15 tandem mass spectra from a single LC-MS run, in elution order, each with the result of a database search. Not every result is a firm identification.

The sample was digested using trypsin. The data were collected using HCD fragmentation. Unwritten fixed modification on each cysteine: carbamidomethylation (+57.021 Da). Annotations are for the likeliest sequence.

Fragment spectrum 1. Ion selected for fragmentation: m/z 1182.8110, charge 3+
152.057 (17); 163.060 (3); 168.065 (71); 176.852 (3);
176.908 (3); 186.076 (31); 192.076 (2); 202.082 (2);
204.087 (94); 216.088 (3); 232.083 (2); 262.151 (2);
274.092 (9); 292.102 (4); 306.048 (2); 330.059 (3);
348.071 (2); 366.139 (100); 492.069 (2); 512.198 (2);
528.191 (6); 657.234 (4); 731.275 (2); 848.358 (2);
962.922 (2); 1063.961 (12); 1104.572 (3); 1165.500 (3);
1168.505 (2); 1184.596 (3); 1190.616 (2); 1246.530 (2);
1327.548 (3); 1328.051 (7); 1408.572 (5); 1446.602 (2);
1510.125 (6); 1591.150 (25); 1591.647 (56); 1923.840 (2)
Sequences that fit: unknown

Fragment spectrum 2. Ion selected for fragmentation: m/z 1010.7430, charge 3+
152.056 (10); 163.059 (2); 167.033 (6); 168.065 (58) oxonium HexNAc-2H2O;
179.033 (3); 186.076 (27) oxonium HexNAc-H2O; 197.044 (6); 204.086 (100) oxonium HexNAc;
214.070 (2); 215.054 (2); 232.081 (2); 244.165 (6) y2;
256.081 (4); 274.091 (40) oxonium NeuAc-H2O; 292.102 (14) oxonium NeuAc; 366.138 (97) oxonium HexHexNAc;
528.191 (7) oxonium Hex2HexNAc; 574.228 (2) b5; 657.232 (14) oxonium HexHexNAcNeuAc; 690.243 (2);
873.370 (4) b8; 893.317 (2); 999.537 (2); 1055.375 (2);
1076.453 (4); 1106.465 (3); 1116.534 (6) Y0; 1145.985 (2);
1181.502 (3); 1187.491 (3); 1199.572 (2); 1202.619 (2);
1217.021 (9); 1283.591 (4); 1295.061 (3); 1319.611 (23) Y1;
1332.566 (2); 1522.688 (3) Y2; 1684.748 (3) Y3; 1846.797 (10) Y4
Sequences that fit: {"N(+1913.68)ECGILADPK": "90%"}
Modified residues: an N-glycan of composition HexNAc4Hex5NeuAc1 on N1
Formula: C119H196N18O70S
Calculated mass: 3029.2051 Da
Error: +0.7 ppm
Bond coverage: 2 of 9
Stretches of unproven order: N1-I5, L6-D8, P9-K10

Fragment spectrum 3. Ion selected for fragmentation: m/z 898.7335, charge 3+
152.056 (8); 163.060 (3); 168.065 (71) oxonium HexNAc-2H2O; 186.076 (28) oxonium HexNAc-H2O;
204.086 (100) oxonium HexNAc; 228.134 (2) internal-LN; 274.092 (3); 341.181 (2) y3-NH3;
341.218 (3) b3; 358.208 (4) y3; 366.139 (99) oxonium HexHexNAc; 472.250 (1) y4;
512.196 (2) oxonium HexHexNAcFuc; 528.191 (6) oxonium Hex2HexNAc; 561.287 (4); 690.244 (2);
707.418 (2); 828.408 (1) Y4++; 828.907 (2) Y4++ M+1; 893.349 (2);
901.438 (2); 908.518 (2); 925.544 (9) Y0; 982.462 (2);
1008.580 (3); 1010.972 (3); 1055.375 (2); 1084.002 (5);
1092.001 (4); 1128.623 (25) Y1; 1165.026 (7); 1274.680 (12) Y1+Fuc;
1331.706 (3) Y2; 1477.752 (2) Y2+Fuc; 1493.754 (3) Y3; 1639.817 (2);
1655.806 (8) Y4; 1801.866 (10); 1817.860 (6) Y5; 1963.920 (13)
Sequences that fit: {"LLNINPN(+1768.64)K": "90%"}
Modified residues: an N-glycan of composition HexNAc4Hex5Fuc1 on N7
Formula: C109H184N16O61
Calculated mass: 2693.1788 Da
Error: -0.0 ppm
Bond coverage: 3 of 7
Stretches of unproven order: L1-N3, P6-K8

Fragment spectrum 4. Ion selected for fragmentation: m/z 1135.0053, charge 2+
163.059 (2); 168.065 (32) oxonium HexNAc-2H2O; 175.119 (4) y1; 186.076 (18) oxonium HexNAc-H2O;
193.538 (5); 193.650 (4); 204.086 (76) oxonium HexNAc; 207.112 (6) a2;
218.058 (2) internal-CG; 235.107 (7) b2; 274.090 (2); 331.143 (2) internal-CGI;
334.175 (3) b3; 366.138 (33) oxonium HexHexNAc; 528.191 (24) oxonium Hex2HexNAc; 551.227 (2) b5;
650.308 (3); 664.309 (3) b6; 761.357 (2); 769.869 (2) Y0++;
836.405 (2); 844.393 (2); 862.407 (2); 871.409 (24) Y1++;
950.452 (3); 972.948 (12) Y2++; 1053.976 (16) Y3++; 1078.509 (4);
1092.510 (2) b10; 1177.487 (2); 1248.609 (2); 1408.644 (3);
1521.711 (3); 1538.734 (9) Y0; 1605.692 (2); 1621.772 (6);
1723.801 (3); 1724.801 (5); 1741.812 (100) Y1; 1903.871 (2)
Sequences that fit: {"AYVCGIQNSVSANR, glycosylated (about 730 Da of glycan, composition uncertain)": "90%"}

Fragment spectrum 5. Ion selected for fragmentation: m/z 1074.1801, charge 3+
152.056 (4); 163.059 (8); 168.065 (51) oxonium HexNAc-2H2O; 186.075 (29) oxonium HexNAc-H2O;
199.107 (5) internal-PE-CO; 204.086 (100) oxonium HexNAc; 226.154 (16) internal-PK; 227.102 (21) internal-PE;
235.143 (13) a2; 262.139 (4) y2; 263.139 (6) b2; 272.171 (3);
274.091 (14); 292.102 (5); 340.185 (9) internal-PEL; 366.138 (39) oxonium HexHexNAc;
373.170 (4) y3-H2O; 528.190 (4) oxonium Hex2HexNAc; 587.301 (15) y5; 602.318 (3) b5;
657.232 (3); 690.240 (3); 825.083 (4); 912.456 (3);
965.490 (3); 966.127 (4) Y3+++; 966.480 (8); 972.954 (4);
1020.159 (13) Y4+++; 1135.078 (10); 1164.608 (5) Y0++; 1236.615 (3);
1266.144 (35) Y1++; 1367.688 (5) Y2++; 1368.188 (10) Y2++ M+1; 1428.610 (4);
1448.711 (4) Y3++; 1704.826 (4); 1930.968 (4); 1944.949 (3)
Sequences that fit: {"VYPELPKPSISSNNSKPVEDK carrying about 892 Da of N-glycan of unsettled composition": "90%"}

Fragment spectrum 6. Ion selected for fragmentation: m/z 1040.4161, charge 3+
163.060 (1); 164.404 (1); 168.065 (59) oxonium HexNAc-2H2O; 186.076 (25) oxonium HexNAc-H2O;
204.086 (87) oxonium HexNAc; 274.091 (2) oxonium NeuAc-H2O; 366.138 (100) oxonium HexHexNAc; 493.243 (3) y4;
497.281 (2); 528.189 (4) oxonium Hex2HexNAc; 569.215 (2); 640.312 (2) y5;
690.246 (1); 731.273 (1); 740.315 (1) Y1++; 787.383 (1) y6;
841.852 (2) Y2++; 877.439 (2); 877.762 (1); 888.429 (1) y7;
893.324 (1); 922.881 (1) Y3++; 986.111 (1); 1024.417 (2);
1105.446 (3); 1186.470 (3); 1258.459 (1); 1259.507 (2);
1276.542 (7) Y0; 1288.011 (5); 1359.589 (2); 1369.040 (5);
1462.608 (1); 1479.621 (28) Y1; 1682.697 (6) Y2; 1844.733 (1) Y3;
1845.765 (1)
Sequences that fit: {"NNCTFFSCVK, glycosylated (about 1841 Da of glycan, composition uncertain), taking the precursor as the M+2 isotope peak": "90%"}

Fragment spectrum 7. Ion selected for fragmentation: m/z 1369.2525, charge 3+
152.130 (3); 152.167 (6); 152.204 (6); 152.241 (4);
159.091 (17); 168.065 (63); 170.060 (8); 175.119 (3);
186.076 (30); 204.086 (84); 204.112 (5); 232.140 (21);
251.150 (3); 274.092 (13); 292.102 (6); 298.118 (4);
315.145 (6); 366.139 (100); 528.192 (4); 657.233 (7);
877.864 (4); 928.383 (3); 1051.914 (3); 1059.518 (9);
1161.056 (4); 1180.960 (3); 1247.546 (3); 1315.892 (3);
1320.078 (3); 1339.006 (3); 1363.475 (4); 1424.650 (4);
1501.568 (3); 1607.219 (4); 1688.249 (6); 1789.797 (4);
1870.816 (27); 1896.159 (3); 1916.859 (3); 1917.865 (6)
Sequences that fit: unidentified

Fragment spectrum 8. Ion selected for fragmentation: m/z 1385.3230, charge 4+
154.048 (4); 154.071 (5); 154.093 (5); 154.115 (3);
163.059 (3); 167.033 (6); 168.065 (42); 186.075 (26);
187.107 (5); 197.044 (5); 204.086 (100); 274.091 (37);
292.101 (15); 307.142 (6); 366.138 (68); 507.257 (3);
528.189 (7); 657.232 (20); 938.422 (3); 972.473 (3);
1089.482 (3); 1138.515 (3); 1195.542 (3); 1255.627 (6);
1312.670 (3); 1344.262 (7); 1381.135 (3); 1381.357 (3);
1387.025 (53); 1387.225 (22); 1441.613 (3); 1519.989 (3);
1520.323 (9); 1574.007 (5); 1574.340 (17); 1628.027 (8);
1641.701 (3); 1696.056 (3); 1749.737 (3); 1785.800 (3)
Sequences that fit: unidentified

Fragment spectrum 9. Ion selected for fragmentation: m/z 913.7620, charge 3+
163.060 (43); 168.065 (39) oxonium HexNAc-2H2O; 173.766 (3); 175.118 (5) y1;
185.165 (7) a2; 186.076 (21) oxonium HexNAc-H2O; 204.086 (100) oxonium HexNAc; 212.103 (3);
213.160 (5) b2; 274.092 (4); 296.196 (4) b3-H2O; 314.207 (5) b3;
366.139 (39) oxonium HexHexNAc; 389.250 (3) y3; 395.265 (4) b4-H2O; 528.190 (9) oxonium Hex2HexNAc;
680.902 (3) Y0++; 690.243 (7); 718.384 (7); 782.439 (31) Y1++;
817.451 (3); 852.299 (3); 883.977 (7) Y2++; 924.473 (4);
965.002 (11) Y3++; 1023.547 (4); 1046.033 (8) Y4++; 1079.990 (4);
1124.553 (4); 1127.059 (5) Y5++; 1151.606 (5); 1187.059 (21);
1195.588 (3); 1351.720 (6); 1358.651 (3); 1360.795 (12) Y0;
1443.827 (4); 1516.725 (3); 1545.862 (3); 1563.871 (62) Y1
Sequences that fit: {"VITVQVANFTLR with an N-glycan of about 1378 Da, composition not settled": "90%"}

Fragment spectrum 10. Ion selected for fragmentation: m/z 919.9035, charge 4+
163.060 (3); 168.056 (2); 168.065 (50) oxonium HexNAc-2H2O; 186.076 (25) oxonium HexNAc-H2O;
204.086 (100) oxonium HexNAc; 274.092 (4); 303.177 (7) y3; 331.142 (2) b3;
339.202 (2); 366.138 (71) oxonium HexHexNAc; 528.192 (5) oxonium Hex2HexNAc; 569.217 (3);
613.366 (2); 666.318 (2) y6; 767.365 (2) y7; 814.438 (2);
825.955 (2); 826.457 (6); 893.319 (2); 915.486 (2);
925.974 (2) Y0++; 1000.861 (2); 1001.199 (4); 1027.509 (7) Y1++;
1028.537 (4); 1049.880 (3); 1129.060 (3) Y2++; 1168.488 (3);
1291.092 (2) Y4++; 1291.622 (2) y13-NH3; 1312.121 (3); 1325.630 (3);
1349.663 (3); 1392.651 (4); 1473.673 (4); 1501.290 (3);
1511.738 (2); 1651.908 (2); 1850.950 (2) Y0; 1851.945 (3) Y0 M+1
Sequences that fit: {"GLCVLSVGAN(+1825.66)LTTFDGAR": "90%"}
Modified residues: an N-glycan of composition HexNAc5Hex5 on N10
Formula: C149H246N28O76S
Calculated mass: 3675.5966 Da
Error: -3.2 ppm
Bond coverage: 4 of 17
Stretches of unproven order: G1-C3, V4-L11, T13-D15, G16-R18

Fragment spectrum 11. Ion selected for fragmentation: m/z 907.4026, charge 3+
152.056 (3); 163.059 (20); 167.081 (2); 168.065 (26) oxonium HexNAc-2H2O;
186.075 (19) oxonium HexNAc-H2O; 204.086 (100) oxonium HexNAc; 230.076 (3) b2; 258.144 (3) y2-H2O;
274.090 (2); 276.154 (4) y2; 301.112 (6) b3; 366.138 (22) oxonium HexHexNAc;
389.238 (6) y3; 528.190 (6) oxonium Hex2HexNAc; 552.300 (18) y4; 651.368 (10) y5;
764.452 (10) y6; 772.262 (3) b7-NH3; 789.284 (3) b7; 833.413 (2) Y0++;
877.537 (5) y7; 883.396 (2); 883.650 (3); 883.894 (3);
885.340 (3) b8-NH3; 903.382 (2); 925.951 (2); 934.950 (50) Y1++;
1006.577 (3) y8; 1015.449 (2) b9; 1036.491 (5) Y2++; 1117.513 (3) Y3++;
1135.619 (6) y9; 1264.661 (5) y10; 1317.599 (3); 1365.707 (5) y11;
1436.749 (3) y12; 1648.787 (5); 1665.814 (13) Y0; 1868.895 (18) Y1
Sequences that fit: {"DNATEEEILVYLEK plus an N-glycan near 1054 Da; its composition is open": "90%"}

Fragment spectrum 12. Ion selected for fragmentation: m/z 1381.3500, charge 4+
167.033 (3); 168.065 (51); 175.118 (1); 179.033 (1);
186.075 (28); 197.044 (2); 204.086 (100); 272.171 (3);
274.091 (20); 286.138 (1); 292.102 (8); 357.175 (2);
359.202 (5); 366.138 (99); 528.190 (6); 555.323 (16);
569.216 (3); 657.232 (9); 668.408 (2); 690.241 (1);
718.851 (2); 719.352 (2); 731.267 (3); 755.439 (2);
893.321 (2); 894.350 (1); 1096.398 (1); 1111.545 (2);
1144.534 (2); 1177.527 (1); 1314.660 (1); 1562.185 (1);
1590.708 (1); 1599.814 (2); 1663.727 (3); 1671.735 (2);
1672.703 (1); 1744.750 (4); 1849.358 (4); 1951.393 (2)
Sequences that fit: unknown

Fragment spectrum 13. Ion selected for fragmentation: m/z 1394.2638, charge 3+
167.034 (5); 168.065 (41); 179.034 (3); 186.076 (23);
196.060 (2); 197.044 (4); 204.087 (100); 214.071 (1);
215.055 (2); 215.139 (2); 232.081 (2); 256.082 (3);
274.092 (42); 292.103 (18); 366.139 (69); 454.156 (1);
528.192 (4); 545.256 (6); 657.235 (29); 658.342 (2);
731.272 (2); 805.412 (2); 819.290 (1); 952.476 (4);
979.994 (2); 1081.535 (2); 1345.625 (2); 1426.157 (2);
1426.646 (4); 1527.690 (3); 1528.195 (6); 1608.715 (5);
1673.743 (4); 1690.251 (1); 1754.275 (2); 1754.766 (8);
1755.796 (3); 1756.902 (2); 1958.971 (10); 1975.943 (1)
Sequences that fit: none found

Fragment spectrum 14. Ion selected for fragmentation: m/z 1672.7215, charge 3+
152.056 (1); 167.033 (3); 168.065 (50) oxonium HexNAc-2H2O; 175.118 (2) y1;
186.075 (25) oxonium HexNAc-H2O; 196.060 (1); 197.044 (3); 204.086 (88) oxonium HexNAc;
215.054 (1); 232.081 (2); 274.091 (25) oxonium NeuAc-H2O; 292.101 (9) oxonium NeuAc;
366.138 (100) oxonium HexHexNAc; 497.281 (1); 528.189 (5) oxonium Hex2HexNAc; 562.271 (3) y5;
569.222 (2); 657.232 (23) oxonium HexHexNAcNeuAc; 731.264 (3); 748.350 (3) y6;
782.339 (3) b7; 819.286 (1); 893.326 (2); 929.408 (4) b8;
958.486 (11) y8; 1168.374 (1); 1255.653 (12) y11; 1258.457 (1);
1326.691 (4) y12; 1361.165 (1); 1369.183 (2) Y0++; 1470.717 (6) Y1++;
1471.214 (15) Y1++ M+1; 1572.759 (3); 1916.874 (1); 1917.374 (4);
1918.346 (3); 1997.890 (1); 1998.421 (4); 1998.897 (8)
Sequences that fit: {"NPNNDQVFPN(+2278.81)GTLAPSIPIWGGSWR": "90%"}
Modified residues: an N-glycan of composition HexNAc5Hex6NeuAc1 on N10
Formula: C211H323N41O99
Calculated mass: 5015.1501 Da
Error: -1.5 ppm
Bond coverage: 8 of 24
Stretches of unproven order: N1-V7, P9-L13, P15-I17, P18-I19, G21-W24

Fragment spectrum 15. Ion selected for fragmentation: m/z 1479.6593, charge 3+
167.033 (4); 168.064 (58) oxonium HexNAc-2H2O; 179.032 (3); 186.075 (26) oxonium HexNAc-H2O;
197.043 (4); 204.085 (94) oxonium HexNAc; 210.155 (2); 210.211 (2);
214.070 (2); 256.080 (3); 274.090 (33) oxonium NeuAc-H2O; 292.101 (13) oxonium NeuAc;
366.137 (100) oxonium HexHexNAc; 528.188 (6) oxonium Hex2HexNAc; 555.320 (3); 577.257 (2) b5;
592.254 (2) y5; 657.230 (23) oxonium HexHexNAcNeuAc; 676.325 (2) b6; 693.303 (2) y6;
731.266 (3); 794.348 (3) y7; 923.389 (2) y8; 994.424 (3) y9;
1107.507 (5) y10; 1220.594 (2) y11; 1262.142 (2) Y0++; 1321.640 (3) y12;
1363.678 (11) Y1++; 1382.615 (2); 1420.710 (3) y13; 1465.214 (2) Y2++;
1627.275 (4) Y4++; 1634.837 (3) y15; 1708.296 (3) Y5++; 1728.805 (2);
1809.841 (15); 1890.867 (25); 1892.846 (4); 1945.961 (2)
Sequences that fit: {"ADDKFVNVTIVTILAETTSDNEK, glycosylated (about 1914 Da of glycan, composition uncertain)": "90%"}